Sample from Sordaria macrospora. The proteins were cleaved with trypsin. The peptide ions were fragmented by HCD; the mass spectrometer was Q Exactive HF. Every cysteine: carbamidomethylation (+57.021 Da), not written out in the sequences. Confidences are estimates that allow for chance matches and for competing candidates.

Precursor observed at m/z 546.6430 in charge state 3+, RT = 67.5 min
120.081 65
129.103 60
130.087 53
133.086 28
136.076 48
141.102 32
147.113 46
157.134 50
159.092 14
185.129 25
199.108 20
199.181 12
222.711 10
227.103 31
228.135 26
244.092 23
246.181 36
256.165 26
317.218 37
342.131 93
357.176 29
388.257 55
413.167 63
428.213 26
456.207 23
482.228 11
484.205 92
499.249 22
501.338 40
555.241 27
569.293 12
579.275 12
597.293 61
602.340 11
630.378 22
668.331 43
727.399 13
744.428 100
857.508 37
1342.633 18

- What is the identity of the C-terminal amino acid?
  Lysine (K).

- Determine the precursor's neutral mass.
  By the relation M = (m/z − 1.00728) × 3, M is 1636.907 Da.

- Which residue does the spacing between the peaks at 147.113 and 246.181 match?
  The residue mass of valine (V) is 99.068, which matches the gap of 99.068.

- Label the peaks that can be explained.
  147.113 (y1), 246.181 (y2), 317.218 (y3), 388.257 (y4), 501.338 (y5), 630.378 (y6), 744.428 (y7), 857.508 (y8), 727.399 (y14 2+), 185.129 (b2), 597.293 (b6), 668.331 (b7), 129.103 (y1-H2O), 130.087 (y1-NH3), 579.275 (b6-H2O), 157.134 (a2), 569.293 (a6), 199.108 (PE-CO internal), 227.103 (PE internal), 228.135 (LN internal), 244.092 (NE internal), 256.165 (AAI internal), 342.131 (PED internal), 357.176 (LNE internal), 413.167 (APED internal), 428.213 (NELA internal), 484.205 (PEDAA internal)

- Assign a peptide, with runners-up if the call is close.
  IAPEDAAILNELAAVK 99%

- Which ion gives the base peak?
  The peak at m/z 744.428 is assigned to y7, which represents the last 7 residues (NELAAVK), charge 1+.

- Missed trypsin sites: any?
  Missed sites: 0.